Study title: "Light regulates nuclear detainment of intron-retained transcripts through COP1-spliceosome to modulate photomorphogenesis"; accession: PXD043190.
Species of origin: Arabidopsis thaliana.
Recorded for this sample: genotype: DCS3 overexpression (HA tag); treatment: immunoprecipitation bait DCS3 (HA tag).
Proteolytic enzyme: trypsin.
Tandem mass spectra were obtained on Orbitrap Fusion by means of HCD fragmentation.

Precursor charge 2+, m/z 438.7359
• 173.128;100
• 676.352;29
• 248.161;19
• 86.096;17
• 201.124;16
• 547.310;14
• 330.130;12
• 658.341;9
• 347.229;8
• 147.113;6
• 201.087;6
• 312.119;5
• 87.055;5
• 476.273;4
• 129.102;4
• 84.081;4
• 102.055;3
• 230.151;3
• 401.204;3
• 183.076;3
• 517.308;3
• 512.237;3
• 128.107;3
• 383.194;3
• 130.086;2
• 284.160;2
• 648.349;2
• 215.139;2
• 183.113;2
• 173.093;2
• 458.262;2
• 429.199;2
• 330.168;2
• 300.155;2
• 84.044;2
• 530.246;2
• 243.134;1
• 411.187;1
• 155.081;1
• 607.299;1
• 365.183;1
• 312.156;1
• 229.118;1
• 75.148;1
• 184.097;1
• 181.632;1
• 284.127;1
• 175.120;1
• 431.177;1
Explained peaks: 147.113 = y1 +K, 248.161 = y2 +T, 347.229 = y3 +V, 476.273 = y4 +E, 547.310 = y5 +A, 676.352 = y6 +E, 201.124 = b2 +SL, 330.168 = b3 +E, 401.204 = b4 +A, 530.246 = b5 +E, 129.102 = y1-H2O, 130.086 = y1-NH3, 230.151 = y2-H2O, 458.262 = y4-H2O, 658.341 = y6-H2O, 183.113 = b2-H2O, 312.156 = b3-H2O, 383.194 = b4-H2O, 512.237 = b5-H2O, 173.128 = a2, 173.093 = int EA-CO, 183.076 = int EA-H2O, 201.087 = int EA, 215.139 = int LE-CO, 229.118 = int EV, 243.134 = int LE, 300.155 = int AEV, 312.119 = int EAE-H2O, 330.130 = int EAE, 429.199 = int EAEV, 84.044 = imm E-H2O, 84.081 = imm K-NH3, 86.096 = imm L/I, 102.055 = imm E
Leading candidate: SLEAEVTK
Estimated probability: 0.99
PTMs: none | Error: -3.2 ppm | Bond coverage: 6 of 7 | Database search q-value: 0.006 | Precursor neutral mass: 875.457 Da | Residues the ladder does not order: S1-L2